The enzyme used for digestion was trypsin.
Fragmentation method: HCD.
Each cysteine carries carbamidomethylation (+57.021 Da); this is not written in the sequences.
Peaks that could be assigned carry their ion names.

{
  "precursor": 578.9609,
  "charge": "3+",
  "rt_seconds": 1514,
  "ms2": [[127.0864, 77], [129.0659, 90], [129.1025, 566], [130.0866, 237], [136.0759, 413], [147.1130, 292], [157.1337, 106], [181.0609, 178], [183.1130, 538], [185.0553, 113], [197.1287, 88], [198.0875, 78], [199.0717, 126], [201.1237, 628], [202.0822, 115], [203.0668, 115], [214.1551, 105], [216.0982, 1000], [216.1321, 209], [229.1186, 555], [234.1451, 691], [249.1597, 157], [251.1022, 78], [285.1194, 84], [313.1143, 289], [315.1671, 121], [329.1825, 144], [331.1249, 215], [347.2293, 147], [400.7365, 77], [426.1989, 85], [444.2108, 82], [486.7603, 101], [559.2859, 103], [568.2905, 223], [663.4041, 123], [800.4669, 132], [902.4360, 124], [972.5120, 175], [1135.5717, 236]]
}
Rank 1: not identified